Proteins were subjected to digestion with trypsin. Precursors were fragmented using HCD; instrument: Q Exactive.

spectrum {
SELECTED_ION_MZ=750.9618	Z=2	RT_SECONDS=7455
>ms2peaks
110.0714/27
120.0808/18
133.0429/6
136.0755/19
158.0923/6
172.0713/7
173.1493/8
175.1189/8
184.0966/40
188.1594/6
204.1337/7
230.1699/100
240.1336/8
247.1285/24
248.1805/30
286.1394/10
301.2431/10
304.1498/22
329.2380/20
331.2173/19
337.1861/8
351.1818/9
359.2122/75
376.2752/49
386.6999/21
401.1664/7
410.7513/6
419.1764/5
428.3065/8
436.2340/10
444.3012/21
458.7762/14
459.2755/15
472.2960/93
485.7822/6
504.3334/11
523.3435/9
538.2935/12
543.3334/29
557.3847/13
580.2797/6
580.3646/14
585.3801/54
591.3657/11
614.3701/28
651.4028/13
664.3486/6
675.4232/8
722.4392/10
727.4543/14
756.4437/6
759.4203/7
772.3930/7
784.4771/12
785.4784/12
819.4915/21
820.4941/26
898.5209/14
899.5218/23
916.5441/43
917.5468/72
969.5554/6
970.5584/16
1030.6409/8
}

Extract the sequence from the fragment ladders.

At charge 2+, a precursor m/z of 750.9618 gives a neutral mass of 1499.909 Da.

y ladder from the C-terminus, baseline water + proton = 19.018:
y1 376.2752: +357.2574 = K(+229.16)
y2 523.3435: +147.0683 = F
y3 580.3646: +57.0211 = G
y4 651.4028: +71.0382 = A
y5 722.4392: +71.0364 = A
y6 819.4915: +97.0523 = P
y7 916.5441: +97.0526 = P
Final y -> MH+: 584.37 = a gap (residues unknown)

b series, read from the N-terminus, beginning at a proton (1.007):
b1 359.2122: +358.2049 = E with the terminal +229.16
b2 472.2960: +113.0838 = L/I
b3 585.3801: +113.0841 = L/I

Match: [TMT6plex]-ELLPPAAGFK[TMT6plex], calculated mass 1499.912 Da. The masses do not tell L from I, so that choice is not read from the ladders.

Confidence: firm, 99%
Assigned peaks:
376.2752,y1
523.3435,y2
580.3646,y3
651.4028,y4
722.4392,y5
819.4915,y6
916.5441,y7
458.7762,y7²⁺
359.2122,b1
472.2960,b2
585.3801,b3
899.5218,y7-NH3
331.2173,a1
444.3012,a2
557.3847,a3
240.1336,internal-PAA
337.1861,internal-PPAA
120.0808,imm F
230.1699,tag ion
459.2755,y7²⁺ iso1